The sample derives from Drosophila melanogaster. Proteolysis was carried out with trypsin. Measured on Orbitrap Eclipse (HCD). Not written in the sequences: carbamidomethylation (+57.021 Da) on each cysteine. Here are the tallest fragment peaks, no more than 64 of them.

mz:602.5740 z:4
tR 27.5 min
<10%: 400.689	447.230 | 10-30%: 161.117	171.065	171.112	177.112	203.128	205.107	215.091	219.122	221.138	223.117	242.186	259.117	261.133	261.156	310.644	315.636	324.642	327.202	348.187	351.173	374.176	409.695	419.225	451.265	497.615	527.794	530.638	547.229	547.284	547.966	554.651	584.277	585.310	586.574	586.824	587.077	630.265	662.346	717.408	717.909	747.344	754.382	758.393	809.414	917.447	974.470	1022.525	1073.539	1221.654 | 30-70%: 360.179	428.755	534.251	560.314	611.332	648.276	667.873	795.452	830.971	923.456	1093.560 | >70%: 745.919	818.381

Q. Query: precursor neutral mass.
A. 2406.267 Da, which is the difference m/z − 1.00728 multiplied by 4.

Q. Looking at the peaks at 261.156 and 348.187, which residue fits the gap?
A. The spacing of 87.031 matches serine (S), whose residue mass is 87.032.

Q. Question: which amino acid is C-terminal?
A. Lysine (K).

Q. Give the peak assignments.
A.
745.919: y15++
818.381: b7
830.971: y17++
611.332: y12++
1093.560: y11
534.251: y6
667.873: y13++
648.276: b5
795.452: y16++
923.456: y9
747.344: b6
1022.525: y10
974.470: b9
324.642: b5++
419.225: y5
754.382: b7-CH4SO
315.636: b5-H2O++
547.284: y11++
259.117: y6-NH3++
1221.654: y12
586.824: precursor-CH4SO++++ iso1
530.638: y16+++
662.346: y7
809.414: y8
374.176: b6++
630.265: b5-H2O
409.695: b7++
242.186: int(IK)
497.615: y15+++
717.909: y14++ iso1
348.187: y4
587.077: precursor-CH4SO++++ iso2
717.408: y14++
584.277: b5-CH4SO
1073.539: b10
327.202: int(VAVG)
547.229: b4
586.574: precursor-CH4SO++++
261.156: y3
917.447: b8
171.112: int(VA)
400.689: b7-H2O++

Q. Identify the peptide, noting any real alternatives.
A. DM[+15.9949]RQTVAVGVIKAVNFKDASGGK, 99%

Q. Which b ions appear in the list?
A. b4, b5, b6, b7, b8, b9 and b10.

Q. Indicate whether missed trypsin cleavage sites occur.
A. Count: 3. Location: after R3, K12 and K17.

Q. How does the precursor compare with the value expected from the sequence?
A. Since the calculated m/z is 602.5745, the error works out to -0.8 ppm.

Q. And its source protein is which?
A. Elongation factor 1-alpha 1 (eEF1alpha1, P08736), residues 428 to 450.